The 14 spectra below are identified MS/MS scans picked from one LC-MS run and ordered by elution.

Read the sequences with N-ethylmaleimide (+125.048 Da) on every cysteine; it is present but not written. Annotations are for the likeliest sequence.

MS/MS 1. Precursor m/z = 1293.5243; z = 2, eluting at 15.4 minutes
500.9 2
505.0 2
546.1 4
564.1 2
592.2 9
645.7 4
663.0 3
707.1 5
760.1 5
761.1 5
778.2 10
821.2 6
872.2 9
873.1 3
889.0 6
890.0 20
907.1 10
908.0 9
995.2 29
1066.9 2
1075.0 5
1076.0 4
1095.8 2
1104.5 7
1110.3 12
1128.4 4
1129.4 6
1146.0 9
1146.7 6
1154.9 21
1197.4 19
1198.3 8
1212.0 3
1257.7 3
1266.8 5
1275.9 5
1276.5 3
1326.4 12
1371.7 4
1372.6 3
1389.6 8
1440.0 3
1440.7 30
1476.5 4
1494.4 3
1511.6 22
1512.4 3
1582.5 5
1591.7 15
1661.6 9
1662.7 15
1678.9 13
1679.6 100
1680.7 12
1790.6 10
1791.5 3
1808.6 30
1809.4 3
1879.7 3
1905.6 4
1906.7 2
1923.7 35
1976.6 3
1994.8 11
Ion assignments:
y4: 505.0
y5: 592.2
y6: 707.1
y7: 821.2
y9: 995.2
y10: 1110.3
y11: 1197.4
y12: 1326.4
y13: 1440.7
y14: 1511.6
y15: 1582.5
y16: 1679.6
y17: 1808.6
y18: 1923.7
y21^2: 1104.5
y22^2: 1154.9
y23^2: 1212.0
b5: 564.1
b7: 778.2
b8: 907.1
b13: 1389.6
b14: 1476.5
b15: 1591.7
b18: 1879.7
b19: 1994.8
y14-NH3: 1494.4
y16-NH3: 1662.7
y17-H2O: 1790.6
y18-H2O: 1905.6
y22-H2O^2: 1146.0
b5-H2O: 546.1
b7-H2O: 760.1
b11-H2O: 1128.4
b11-NH3: 1129.4
b13-H2O: 1371.7
b19-H2O: 1976.6
b16-NH3 or y16-H2O: 1661.6
y11 iso1: 1198.3
y16 iso1: 1680.7
y17 iso1: 1809.4
Plausible peptides:
* YNTGQVDEPAANESDSSNDSSENR | very high

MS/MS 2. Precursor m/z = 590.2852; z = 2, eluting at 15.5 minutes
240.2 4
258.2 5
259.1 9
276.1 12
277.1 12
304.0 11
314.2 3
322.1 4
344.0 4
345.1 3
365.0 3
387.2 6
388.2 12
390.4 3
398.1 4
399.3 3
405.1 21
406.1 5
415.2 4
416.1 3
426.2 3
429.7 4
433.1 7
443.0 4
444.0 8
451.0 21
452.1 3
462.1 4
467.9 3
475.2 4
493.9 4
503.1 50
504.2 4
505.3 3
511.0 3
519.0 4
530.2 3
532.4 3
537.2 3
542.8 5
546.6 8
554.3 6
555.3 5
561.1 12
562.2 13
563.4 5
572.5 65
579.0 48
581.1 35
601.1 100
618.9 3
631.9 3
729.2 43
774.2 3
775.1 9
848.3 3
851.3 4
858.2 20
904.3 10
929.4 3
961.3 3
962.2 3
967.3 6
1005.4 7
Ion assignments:
y2: 276.1
y3: 405.1
y5: 601.1
y6: 729.2
y7: 858.2
y8^2: 503.1
b3: 322.1
b4: 451.0
b5: 579.0
b7: 775.1
b8: 904.3
y2-NH3: 259.1
b3-H2O: 304.0
b4-H2O: 433.1
b5-H2O: 561.1
b5-NH3: 562.2
precursor-H2O^2: 581.1
y3 iso1: 406.1
b4 iso1: 452.1
Plausible peptides:
* SSFEQPVETR | very high

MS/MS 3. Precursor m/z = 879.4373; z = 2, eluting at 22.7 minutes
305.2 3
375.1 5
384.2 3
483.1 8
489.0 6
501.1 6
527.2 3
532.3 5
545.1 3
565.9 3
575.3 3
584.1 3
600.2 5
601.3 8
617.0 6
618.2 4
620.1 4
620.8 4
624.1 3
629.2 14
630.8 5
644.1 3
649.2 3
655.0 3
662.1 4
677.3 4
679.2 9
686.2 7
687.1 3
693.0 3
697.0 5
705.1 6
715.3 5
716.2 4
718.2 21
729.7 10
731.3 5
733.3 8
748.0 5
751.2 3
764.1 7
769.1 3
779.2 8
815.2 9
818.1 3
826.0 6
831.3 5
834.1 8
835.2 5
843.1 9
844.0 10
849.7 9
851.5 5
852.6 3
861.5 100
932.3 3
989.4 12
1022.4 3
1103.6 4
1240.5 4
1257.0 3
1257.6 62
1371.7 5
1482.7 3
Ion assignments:
y3: 375.1
y4: 489.0
y5: 617.0
y6: 718.2
y7: 831.3
y8: 932.3
y9: 989.4
y10: 1103.6
y12: 1257.6
y12^2: 629.2
y13: 1371.7
y13^2: 686.2
y14^2: 729.7
y15^2: 779.2
y16^2: 815.2
b5: 501.1
b8: 769.1
b15: 1482.7
y5-NH3: 600.2
y12-NH3: 1240.5
b5-H2O: 483.1
b8-H2O: 751.2
b11-H2O: 1022.4
Plausible peptides:
* EAVSNPGNGTITQNVEK | very high

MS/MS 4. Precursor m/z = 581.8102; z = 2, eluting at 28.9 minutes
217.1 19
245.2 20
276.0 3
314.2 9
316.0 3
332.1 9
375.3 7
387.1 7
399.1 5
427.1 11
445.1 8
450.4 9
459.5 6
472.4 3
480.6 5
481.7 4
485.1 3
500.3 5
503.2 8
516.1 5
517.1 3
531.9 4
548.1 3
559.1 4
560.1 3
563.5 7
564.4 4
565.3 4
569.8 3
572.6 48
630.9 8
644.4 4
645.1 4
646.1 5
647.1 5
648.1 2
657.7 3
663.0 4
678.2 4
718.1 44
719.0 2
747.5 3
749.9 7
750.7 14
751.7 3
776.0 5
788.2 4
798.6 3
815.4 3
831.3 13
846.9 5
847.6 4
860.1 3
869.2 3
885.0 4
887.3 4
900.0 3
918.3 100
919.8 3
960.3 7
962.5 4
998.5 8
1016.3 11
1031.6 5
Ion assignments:
y2: 276.0
y4: 503.2
y6: 718.1
y7: 831.3
y8: 918.3
b2: 245.2
b3: 332.1
b4: 445.1
b7: 788.2
b8: 887.3
b9: 1016.3
y4-H2O: 485.1
b3-H2O: 314.2
b4-H2O: 427.1
b9-H2O: 998.5
a2: 217.1
precursor-H2O^2: 572.6
y6 iso1: 719.0
Plausible peptides:
* MLSISQQVEK | very high

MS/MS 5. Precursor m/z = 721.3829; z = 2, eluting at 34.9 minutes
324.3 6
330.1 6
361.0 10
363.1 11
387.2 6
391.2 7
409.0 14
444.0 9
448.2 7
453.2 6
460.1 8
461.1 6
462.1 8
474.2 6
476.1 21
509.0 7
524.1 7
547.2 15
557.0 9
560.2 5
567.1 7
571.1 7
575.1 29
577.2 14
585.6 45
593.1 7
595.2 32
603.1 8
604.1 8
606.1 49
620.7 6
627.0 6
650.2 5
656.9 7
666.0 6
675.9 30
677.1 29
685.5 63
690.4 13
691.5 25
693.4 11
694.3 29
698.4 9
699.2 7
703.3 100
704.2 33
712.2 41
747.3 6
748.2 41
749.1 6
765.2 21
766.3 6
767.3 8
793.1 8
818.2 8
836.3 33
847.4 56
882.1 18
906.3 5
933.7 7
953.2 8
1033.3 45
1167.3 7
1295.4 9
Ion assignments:
y4: 509.0
y5: 606.1
y7: 748.2
y8: 847.4
y9: 1033.3
y10^2: 585.6
b4: 409.0
b5: 595.2
b6: 694.3
b7: 765.2
b8: 836.3
b11: 1167.3
b12: 1295.4
b4-H2O: 391.2
b5-H2O: 577.2
b7-H2O: 747.3
b8-H2O: 818.2
a5: 567.1
precursor-H2O^2: 712.2
y7 iso1: 749.1
b7 iso1: 766.3
Plausible peptides:
* GTIHWVAAPYAQK | very high

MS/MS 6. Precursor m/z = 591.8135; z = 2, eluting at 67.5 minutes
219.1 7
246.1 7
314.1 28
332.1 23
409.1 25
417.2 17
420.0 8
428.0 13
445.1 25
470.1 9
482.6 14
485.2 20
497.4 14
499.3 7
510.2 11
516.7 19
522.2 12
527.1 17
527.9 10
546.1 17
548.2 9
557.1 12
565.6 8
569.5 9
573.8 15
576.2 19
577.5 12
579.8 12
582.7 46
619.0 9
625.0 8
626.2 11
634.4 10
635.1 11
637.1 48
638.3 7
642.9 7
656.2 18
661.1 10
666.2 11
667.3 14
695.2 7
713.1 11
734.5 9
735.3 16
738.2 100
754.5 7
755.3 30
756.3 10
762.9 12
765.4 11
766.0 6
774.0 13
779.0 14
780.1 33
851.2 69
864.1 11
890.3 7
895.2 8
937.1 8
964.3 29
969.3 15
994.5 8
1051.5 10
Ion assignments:
y2: 246.1
y3: 409.1
y4: 522.2
y5: 637.1
y6: 738.2
y7: 851.2
y8: 964.3
y8^2: 482.6
y9: 1051.5
b2: 219.1
b3: 332.1
b4: 445.1
b5: 546.1
b6: 661.1
precursor-H2O^2: 582.7
y5 iso1: 638.3
Plausible peptides:
* MSIITDIYAR | very high

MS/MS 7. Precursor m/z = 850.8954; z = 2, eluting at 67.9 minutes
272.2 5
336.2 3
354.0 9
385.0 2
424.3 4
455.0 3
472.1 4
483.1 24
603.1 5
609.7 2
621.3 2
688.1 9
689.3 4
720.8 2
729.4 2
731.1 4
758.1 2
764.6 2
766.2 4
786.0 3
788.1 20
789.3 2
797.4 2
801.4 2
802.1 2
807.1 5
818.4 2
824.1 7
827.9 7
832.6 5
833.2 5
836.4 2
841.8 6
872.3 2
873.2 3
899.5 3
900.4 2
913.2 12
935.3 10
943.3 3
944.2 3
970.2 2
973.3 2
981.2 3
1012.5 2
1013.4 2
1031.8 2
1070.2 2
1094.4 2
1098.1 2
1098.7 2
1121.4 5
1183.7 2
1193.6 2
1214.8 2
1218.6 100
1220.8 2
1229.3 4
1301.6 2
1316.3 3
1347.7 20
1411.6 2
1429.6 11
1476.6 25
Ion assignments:
y2: 272.2
y4: 472.1
y5: 603.1
y6: 731.1
y7: 788.1
y8: 935.3
y9: 1121.4
y10: 1218.6
y11: 1347.7
y12: 1476.6
b3: 354.0
b4: 483.1
b6: 766.2
b7: 913.2
b8: 970.2
b10: 1229.3
b11: 1316.3
b12: 1429.6
b3-H2O: 336.2
b12-H2O: 1411.6
precursor-H2O^2: 841.8
y7 iso1: 789.3
Plausible peptides:
* SHEEPWFGQMSLPR | very high

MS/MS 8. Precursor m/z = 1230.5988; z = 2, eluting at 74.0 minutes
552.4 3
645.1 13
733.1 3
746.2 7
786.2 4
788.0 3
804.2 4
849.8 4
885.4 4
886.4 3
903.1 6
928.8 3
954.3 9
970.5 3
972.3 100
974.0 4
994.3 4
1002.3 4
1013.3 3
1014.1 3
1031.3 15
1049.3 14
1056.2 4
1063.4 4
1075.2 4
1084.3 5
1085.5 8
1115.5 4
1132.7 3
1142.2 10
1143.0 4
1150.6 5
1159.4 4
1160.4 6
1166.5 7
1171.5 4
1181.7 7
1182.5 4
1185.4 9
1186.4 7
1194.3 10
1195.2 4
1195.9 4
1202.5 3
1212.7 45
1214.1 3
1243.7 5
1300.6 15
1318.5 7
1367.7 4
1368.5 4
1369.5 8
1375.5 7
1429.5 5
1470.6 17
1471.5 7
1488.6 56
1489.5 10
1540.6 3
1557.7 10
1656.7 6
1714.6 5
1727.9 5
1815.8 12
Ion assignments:
y7: 645.1
y8: 746.2
y10: 972.3
y11: 1085.5
y13: 1243.7
y14: 1300.6
y15: 1429.5
y16: 1557.7
y17: 1656.7
y18: 1727.9
b6: 733.1
b7: 804.2
b8: 903.1
b9: 1031.3
b10: 1160.4
b12: 1318.5
b13: 1375.5
b14: 1488.6
b16: 1714.6
b17: 1815.8
y10-H2O: 954.3
y16-NH3: 1540.6
b7-H2O: 786.2
b8-H2O: 885.4
b9-H2O: 1013.3
b14-H2O: 1470.6
b10-H2O or y12: 1142.2
b14 iso1: 1489.5
Plausible peptides:
* SYVYGYAVQEGTGLPETPATAASK | very high

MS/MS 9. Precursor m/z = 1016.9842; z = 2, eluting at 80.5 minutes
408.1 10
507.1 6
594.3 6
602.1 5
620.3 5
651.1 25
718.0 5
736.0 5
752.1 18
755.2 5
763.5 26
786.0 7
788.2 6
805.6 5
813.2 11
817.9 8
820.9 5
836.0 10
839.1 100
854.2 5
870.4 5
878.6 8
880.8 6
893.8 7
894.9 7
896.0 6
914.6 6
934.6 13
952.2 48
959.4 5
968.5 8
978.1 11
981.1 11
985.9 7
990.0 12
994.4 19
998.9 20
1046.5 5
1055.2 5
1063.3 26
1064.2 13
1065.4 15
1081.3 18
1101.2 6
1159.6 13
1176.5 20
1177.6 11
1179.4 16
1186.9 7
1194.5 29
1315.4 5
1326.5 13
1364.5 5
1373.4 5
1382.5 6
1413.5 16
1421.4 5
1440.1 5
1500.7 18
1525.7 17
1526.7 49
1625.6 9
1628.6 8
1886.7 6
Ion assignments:
y3: 408.1
y5: 594.3
y6: 651.1
y7: 752.1
y8: 839.1
y9: 952.2
y10: 1065.4
y11: 1179.4
y12: 1326.5
y13: 1413.5
y14: 1500.7
y15: 1628.6
b5: 620.3
b7: 854.2
b8: 968.5
b9: 1081.3
b10: 1194.5
b12: 1382.5
b15: 1625.6
b5-H2O: 602.1
b9-H2O: 1063.3
b10-H2O: 1176.5
b12-H2O: 1364.5
b13-H2O: 1421.4
b9-H2O iso1: 1064.2
b10-H2O iso1: 1177.6
Plausible peptides:
* EFQQSSFNIISTGGEFNK | very high

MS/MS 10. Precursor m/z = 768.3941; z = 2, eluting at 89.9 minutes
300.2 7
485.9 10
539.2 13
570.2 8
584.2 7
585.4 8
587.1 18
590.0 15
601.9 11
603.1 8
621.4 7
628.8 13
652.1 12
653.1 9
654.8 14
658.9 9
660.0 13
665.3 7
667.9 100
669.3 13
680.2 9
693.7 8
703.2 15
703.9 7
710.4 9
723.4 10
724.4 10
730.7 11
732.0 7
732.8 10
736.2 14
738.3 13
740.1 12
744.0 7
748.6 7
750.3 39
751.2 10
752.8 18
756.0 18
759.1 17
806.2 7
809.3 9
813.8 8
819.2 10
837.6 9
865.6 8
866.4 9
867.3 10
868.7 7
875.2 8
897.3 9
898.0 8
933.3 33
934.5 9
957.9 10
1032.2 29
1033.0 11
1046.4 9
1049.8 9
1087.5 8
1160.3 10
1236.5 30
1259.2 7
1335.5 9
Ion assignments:
y7: 819.2
y8: 933.3
y9: 1032.2
y11: 1236.5
y12: 1335.5
y12^2: 667.9
b3: 300.2
b6-H2O: 585.4
precursor-H2O^2: 759.1
Plausible peptides:
* TVVGM(+15.99)VNGMLEELK | high

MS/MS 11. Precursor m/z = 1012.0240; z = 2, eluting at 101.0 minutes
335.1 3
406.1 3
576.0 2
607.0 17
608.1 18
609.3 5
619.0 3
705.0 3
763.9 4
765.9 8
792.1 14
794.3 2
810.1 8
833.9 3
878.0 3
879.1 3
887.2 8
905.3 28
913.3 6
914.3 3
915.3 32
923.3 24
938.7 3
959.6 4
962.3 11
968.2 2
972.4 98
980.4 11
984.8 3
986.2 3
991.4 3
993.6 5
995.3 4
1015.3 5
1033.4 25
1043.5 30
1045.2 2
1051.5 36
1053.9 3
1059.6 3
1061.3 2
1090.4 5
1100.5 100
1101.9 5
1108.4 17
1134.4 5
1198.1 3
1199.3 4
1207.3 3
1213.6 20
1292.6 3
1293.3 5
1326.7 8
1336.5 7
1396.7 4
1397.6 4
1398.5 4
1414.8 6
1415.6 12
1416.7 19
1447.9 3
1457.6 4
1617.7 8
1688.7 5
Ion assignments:
y3: 335.1
y4: 406.1
y9: 915.3
y10: 972.4
y11: 1043.5
y12: 1100.5
y13: 1213.6
y13^2: 607.0
y14: 1326.7
b7: 810.1
b8: 923.3
b9: 980.4
b10: 1051.5
b11: 1108.4
b16: 1617.7
b17: 1688.7
b8-H2O: 905.3
b9-H2O: 962.3
b10-H2O: 1033.4
b11-H2O: 1090.4
Plausible peptides:
* EATYTMLIGAGPEIAVASTK | very high

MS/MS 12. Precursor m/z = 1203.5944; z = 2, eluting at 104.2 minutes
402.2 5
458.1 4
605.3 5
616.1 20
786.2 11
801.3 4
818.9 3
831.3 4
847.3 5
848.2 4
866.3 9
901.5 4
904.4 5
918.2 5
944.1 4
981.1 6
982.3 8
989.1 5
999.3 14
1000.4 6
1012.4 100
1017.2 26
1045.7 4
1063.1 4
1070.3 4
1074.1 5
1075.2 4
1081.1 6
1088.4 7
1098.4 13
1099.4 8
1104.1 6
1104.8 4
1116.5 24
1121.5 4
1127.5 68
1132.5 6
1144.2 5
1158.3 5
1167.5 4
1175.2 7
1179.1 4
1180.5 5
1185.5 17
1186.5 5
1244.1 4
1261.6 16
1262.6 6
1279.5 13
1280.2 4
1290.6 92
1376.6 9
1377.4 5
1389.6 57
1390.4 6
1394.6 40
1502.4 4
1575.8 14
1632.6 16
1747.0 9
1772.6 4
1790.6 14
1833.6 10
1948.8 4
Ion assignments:
y4: 402.2
y6: 616.1
y8: 786.2
y10: 1012.4
y11: 1127.5
y12: 1290.6
y13: 1389.6
y14: 1575.8
y15: 1632.6
y16: 1747.0
y17: 1833.6
y18: 1948.8
b5: 458.1
b9: 831.3
b10: 1017.2
b11: 1116.5
b12: 1279.5
b13: 1394.6
b17: 1790.6
b10-H2O: 999.3
b11-H2O: 1098.4
b12-H2O: 1261.6
b13-H2O: 1376.6
b17-H2O: 1772.6
a11: 1088.4
y13 iso1: 1390.4
Plausible peptides:
* VVTASDSNGWVYDPEGIDVAALK | very high

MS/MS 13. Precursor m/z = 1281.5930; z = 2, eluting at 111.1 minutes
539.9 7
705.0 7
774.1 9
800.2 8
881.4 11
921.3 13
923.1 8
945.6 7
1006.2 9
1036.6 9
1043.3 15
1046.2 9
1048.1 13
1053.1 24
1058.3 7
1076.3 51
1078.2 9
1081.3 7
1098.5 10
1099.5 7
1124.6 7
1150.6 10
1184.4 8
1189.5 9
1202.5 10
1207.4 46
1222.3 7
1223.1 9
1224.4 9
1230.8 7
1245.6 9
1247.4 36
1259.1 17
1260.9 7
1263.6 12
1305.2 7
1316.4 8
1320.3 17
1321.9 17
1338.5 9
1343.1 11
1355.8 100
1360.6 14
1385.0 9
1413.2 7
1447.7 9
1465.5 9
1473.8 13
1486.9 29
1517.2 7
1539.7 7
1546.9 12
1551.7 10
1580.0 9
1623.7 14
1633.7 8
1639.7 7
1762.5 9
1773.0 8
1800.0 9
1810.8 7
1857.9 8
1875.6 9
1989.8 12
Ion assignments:
y7: 800.2
y12: 1355.8
y13: 1486.9
y14: 1623.7
y16: 1857.9
b5: 705.0
b8: 1076.3
b9: 1207.4
b13: 1633.7
b14: 1762.5
b15: 1875.6
b6-H2O: 774.1
b7-H2O: 921.3
b8-H2O: 1058.3
b9-H2O: 1189.5
Plausible peptides:
* (+42.01)-ACSEFSFHMPSLEELAEVLQK | high

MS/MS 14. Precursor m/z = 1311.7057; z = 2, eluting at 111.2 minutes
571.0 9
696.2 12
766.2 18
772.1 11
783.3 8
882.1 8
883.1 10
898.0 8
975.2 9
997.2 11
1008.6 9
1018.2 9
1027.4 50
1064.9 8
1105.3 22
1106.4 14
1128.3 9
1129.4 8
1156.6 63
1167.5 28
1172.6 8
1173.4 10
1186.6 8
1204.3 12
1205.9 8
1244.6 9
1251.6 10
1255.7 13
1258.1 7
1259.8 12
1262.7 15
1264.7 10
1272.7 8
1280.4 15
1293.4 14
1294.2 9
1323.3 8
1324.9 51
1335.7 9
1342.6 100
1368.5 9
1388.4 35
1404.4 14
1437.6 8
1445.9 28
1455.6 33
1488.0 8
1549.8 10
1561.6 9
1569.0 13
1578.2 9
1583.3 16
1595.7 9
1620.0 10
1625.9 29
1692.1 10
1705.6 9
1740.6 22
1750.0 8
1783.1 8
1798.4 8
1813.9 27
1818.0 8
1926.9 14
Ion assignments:
y7: 766.2
y10: 1027.4
y11: 1156.6
y13: 1342.6
y14: 1455.6
y16: 1625.9
y17: 1740.6
y19: 1926.9
b7: 696.2
b8: 783.3
b12: 1167.5
b13: 1280.4
b16: 1595.7
y14-H2O: 1437.6
b13-H2O: 1262.7
Plausible peptides:
* IVGLALESVDGLLSVEGGFFSNLTGK | high

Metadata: Proteolytic enzyme: trypsin. MS instrument: Orbitrap Fusion Lumos | fragmentation: CID. Fragments were measured at unit resolution, so match them within 0.5 m/z.